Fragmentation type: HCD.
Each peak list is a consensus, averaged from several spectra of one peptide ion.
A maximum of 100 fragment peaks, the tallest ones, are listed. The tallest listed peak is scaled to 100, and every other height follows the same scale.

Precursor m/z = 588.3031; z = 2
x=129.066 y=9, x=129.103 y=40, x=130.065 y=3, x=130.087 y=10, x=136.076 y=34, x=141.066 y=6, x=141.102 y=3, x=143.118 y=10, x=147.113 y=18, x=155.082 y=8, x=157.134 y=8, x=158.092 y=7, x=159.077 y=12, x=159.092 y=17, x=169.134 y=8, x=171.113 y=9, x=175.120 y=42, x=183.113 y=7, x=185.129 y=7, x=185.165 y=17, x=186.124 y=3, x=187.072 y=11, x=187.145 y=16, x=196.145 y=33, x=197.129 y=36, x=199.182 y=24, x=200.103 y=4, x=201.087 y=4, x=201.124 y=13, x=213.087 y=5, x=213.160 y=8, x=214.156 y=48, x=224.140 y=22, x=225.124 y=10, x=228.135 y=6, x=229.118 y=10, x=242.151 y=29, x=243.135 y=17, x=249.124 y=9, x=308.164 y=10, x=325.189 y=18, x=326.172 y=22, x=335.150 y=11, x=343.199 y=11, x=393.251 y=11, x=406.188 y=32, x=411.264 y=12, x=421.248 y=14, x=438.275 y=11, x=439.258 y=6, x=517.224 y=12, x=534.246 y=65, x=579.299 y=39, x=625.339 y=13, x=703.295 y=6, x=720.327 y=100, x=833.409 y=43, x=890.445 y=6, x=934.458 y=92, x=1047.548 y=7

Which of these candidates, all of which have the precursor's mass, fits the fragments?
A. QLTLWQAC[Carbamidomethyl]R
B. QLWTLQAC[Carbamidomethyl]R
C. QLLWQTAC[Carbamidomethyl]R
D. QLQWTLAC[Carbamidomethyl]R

Option: A; peptide: QLTLWQAC[Carbamidomethyl]R.

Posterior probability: 0.99
Annotated peaks: {"y1-NH3": 158.092, "Imm-W": 159.092, "y1": 175.120, "int(QA)": 200.103, "a2": 214.156, "b2-H2O": 224.140, "b2-NH3": 225.124, "b2": 242.151, "b3-H2O": 325.189, "b3-NH3": 326.172, "y2": 335.150, "b3": 343.199, "y3": 406.188, "b4-H2O": 438.275, "b4-NH3": 439.258, "y4-NH3": 517.224, "y4": 534.246, "precursor-H2O(2+)": 579.299, "b5-NH3": 625.339, "y5-NH3": 703.295, "y5": 720.327, "y6": 833.409, "y7": 934.458, "y8": 1047.548}